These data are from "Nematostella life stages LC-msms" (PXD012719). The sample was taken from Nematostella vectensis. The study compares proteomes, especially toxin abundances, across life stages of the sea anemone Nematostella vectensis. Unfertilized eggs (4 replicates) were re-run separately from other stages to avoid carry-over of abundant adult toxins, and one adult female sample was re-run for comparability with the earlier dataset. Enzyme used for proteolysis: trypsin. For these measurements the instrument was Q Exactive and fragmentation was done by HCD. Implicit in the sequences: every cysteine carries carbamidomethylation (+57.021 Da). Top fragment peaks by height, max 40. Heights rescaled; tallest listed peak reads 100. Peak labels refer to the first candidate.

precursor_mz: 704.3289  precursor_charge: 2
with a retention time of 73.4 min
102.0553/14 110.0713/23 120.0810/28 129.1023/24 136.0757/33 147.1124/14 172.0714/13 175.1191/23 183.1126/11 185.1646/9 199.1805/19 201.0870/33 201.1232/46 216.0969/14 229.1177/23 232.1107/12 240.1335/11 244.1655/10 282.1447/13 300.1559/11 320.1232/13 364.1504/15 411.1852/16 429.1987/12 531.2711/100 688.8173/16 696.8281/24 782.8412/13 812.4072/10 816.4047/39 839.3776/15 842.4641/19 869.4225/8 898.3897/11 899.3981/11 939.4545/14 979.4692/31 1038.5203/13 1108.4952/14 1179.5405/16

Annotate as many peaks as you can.
175.12 = y1 +R | 531.27 = y4 +PVC | 816.40 = y7 +IGD | 979.47 = y8 +Y | 1179.54 = y10 +AE | 229.12 = b2 +EV | 300.16 = b3 +A | 429.20 = b4 +E | 282.14 = b3-H2O | 411.19 = b4-H2O | 102.06 = a1 | 201.12 = a2 | 201.09 = AE internal | 364.15 = AEY internal | 136.08 = imm(Y)

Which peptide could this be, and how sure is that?
EVAEYIGDPVCR
How sure: 90%
Could also be: none

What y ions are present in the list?
y1, y4, y7, y8 and y10.